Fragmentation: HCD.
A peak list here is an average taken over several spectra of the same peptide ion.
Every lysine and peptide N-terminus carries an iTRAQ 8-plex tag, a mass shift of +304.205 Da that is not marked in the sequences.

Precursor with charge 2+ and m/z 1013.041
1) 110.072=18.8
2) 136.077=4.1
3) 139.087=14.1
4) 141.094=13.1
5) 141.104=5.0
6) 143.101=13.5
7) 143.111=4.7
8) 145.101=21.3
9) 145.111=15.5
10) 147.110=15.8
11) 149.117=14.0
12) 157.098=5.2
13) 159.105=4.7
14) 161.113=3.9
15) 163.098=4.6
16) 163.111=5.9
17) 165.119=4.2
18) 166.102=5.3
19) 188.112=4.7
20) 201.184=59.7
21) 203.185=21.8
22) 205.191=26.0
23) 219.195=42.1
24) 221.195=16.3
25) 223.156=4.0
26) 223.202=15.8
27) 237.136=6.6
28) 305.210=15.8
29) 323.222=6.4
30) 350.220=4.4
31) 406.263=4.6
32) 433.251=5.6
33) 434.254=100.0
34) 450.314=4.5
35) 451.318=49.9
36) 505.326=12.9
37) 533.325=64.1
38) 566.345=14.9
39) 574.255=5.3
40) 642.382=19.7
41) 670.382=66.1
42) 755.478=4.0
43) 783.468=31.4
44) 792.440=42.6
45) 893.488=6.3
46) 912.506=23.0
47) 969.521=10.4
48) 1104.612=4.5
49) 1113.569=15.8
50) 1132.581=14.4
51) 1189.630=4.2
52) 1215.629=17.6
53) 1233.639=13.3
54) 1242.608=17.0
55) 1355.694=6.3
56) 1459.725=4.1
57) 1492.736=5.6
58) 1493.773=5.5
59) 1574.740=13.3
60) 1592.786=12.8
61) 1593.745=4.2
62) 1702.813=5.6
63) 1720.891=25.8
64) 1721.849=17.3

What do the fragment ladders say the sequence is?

With m/z 1013.041 and charge 2+, the precursor has a neutral mass of 2024.067 Da.

The y ladder begins at 19.018 (water plus a proton) and is read from the C-terminus:
y1 451.318: +432.300 = K(+304.21)
y2 566.345: +115.027 = D
y4 792.440: +226.095 = tentatively E + P, order unknown
y5 893.488: +101.048 = T
y7 1113.569: +220.081 = tentatively G + Y, order unknown
y8 1242.608: +129.039 = E
y9 1355.694: +113.086 = L/I
y10 1492.736: +137.042 = H
Step from the final y ion to the whole peptide (MH+): 532.34 = an open gap

b ladder from the N-terminus, baseline proton = 1.007:
b1 434.254: +433.247 = E with the terminal +304.21
b2 533.325: +99.071 = V
b3 670.382: +137.057 = H
b4 783.468: +113.086 = L/I
b5 912.506: +129.038 = E
b6 969.521: +57.015 = G
b7 1132.581: +163.060 = Y
b8 1233.639: +101.058 = T
b10 1459.725: +226.086 = tentatively E + P, order unknown
b11 1574.740: +115.015 = D
Delta mass, final b ion to full peptide (MH+ minus water): 432.32 = K(+304.21)

So far the sequence reads EVHLEGYT<226.086>DK, with masses in place of the unread parts. Leu and Ile weigh the same, so both are written L.

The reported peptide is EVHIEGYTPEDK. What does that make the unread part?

226.086 Da is PE, whose residues add up to 226.095.
The peptide's calculated mass is 2024.068 Da.

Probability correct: 0.99
Assigned peaks: 451.318 y1+, 566.345 y2+, 792.440 y4+, 893.488 y5+, 1113.569 y7+, 1242.608 y8+, 1355.694 y9+, 1492.736 y10+, 434.254 b1+, 533.325 b2+, 670.382 b3+, 783.468 b4+, 912.506 b5+, 969.521 b6+, 1132.581 b7+, 1233.639 b8+, 1459.725 b10+, 1574.740 b11+, 1215.629 b8-H2O+, 406.263 a1+, 505.326 a2+, 642.382 a3+, 755.478 a4+, 237.136 int VH, 350.220 int VHI, 110.072 H immonium, 136.077 Y immonium, 305.210 cleaved tag